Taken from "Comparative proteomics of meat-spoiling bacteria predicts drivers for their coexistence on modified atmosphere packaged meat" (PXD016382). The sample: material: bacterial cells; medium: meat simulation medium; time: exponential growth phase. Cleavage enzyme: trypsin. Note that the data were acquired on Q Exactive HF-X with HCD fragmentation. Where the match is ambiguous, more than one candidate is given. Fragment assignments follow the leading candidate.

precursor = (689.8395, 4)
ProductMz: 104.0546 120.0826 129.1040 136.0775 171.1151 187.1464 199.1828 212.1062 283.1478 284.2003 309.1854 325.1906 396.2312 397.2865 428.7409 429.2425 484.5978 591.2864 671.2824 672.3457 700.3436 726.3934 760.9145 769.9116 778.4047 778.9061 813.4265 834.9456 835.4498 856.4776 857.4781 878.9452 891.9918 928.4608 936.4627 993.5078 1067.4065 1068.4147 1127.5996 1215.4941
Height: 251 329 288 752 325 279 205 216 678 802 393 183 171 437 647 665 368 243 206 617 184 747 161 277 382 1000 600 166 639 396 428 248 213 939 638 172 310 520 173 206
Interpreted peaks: 928.4608 is y8, 726.3934 is y13^2+, 429.2425 is internal VTID, 936.4627 is y17^2+, 813.4265 is y15^2+, 484.5978 is y13^3+, 769.9116 is y14^2+, 104.0546 is M immonium, 878.9452 is y16^2+, 671.2824 is b7, 325.1906 is internal PNI, 1127.5996 is y10, 396.2312 is internal PNIA
Best candidate: DGNGNNVTIDMSSPNIAKPMSMGHLR (0.90)
PTMs: none
Elemental formula: C112H186N36O39S3
Calculated mass: 2755.2840 Da
Precursor error: +16.3 ppm
Bond coverage: 8 of 25
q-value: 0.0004
Peptide ends: one end was not made by the enzyme